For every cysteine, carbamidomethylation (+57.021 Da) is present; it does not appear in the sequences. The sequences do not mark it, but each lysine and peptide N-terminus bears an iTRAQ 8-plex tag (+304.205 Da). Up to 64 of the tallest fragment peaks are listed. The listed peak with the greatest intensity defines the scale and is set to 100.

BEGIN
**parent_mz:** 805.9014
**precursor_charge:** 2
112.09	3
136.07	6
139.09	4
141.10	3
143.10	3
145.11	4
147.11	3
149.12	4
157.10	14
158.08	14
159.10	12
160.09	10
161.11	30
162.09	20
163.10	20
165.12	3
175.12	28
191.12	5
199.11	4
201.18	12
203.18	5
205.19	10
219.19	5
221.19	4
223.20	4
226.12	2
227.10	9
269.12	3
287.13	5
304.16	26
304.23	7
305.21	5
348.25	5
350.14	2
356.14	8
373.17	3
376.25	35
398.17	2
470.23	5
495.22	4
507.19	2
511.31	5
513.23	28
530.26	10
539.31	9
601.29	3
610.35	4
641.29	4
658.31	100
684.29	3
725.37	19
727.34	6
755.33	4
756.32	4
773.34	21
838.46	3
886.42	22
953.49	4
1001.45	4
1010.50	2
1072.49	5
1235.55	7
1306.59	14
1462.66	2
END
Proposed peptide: AYADIDGAPEER
Chance of being right: 0.99
Alternatives: -
Mass error: -0.5 ppm | Backbone bonds with an ion: 10 of 11 | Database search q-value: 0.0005 | From protein: Elongation factor Tu, chloroplastic (tufA, A0T0K6) | Protein positions: 46-57 | Organism: Phaeodactylum tricornutum | Residues whose order the peaks leave open: P9-E10
Fragment assignments:
Imm-R-NH3 112.09
Imm-Y 136.07
y1 175.12
int. PE-CO 199.11
int. GAP 226.12
int. PE 227.10
y2-NH3 287.13
y2 304.16
a1 348.25
int. YAD 350.14
int. PEE 356.14
b1 376.25
a2 511.31
y4-NH3 513.23
y4 530.26
b2 539.31
y5 601.29
b3 610.35
y6-NH3 641.29
y6 658.31
b4 725.37
y7-H2O 755.33
y7-NH3 756.32
y7 773.34
b5 838.46
y8 886.42
b6 953.49
y9 1001.45
b7 1010.50
y10 1072.49
y11 1235.55

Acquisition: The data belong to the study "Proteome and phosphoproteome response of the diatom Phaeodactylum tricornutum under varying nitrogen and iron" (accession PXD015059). Species sampled: Phaeodactylum tricornutum. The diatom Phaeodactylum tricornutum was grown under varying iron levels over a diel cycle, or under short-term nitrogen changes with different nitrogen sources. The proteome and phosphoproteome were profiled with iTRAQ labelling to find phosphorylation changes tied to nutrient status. Recorded for this sample: material: cells. enzyme=trypsin. The spectra were recorded on LTQ Orbitrap Velos.